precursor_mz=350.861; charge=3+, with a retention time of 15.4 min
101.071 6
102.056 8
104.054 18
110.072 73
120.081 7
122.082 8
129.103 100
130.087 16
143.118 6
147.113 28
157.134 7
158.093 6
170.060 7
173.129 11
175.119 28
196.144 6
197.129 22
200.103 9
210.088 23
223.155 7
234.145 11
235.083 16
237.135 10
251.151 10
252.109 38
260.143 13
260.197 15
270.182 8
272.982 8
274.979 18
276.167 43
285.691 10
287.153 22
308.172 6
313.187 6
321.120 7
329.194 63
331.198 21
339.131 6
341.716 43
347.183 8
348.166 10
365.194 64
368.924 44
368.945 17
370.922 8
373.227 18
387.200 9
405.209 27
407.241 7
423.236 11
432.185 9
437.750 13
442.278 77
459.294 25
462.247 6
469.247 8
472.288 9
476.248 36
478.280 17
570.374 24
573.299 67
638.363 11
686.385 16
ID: INHLPAETR (prob. 99%)
PTMs: none | Formula: C45H75N15O14 | Theoretical neutral mass: 1049.5618 Da | Explained intensity: 34% | Bond coverage: 7 of 8 | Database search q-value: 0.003 | Protein match: BRCA1-associated protein (BRAP, Q7Z569) | Protein's organism: Homo sapiens | Neutral mass: 1049.561 Da
Peaks accounted for:
101.071 6 none
102.056 8 E immonium
104.054 18 none
110.072 73 H immonium
120.081 7 none
122.082 8 none
129.103 100 none
130.087 16 none
143.118 6 none
147.113 28 none
157.134 7 none
158.093 6 y(1)-NH3
170.060 7 none
173.129 11 none
175.119 28 y(1)
196.144 6 none
197.129 22 none
200.103 9 none
210.088 23 none
223.155 7 none
234.145 11 none
235.083 16 none
237.135 10 none
251.151 10 none
252.109 38 none
260.143 13 none
260.197 15 none
270.182 8 none
272.982 8 none
274.979 18 none
276.167 43 y(2)
285.691 10 none
287.153 22 y(5)^2+
308.172 6 none
313.187 6 none
321.120 7 none
329.194 63 none
331.198 21 none
339.131 6 none
341.716 43 none
347.183 8 b(3)-H2O
348.166 10 b(3)-NH3
365.194 64 b(3)
368.924 44 none
368.945 17 none
370.922 8 none
373.227 18 none
387.200 9 y(3)-H2O
405.209 27 y(3)
407.241 7 none
423.236 11 none
432.185 9 none
437.750 13 none
442.278 77 none
459.294 25 none
462.247 6 internal NHLP
469.247 8 y(8)^2+
472.288 9 none
476.248 36 y(4)
478.280 17 b(4)
570.374 24 none
573.299 67 y(5)
638.363 11 none
686.385 16 y(6)

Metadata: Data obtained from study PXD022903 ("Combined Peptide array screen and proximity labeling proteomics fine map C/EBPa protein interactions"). Origin (species): Homo sapiens. Conditions of this sample: strain: NB4; material: cells; genotype: BirA* ligase only (control); extract: neutravidin pulldown of biotinylated proteins; method: BioID, label-free DDA, Q Exactive HF-X. Digestion: trypsin. The fragments were produced by HCD.